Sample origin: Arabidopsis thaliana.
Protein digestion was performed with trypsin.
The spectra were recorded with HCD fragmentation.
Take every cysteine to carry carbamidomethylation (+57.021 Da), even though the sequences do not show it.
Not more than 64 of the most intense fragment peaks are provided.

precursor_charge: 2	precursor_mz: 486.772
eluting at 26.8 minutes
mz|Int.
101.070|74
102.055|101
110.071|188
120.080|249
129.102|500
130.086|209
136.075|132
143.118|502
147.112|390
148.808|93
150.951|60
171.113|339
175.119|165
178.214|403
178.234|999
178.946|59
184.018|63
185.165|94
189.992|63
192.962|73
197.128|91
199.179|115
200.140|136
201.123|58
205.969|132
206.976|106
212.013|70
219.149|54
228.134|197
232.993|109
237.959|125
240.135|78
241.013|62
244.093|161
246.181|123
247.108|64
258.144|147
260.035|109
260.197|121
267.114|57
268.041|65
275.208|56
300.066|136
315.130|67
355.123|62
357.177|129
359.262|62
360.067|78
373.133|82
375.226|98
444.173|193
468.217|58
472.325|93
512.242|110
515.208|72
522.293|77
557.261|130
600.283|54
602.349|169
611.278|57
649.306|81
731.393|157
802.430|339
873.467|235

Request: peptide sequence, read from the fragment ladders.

Precursor m/z 486.772, charge 2+, neutral mass 971.529 Da.

For the y series, read from the C-terminus and start from water plus a proton (19.018):
y1 147.112: +128.094 = K
y2 246.181: +99.069 = V
y3 359.262: +113.081 = L/I
y5 602.349: +243.087 = a gap that may be D + Q, or E + N, or G + W (this step gives no order)
y6 731.393: +129.044 = E
y7 802.430: +71.037 = A
y8 873.467: +71.037 = A
What remains between the final y ion and the whole peptide (MH+)? 99.07 = V

Partial sequence: VAAE{243.087}LVK. L = Leu or Ile.

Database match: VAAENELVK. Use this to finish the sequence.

NE accounts for the 243.087 gap (calc. 243.086).
Whole peptide: calculated 971.529 Da, measured 971.529.

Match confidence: 99%
Fragment matches: immonium E 102.055, y1-H2O 129.102, y1-NH3 130.086, a2 143.118, y1 147.112, b2 171.113, y2 246.181, int(AEN) 315.130, int(ENE-H2O) 355.123, int(NEL) 357.177, y3 359.262, int(ENE) 373.133, int(AENE) 444.173, y5 602.349, y6 731.393, y7 802.430, y8 873.467